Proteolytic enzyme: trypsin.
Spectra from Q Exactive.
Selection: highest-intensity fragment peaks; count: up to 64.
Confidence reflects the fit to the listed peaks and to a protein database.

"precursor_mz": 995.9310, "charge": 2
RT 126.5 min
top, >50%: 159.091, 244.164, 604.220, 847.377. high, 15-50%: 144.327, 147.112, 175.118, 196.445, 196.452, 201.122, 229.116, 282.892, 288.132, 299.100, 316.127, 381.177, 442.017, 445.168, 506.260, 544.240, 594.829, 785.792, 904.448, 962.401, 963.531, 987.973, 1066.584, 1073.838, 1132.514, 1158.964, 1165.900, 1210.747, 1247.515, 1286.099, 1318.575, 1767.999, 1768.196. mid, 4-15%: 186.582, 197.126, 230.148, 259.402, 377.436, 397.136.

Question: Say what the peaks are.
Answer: y1 147.112, y2 244.164, y4 506.260, y7 847.377, y8 962.401, y10 1132.514, y11 1247.515, y12 1318.575, b2 229.116, b4 544.240, a2 201.122, WEE internal 445.168, PEDFD internal 604.220, imm(W) 159.091

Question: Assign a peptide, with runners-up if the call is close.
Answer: EVWEEADGLDPEDFDPK
Conf.: firm, 99%
Close rivals: none close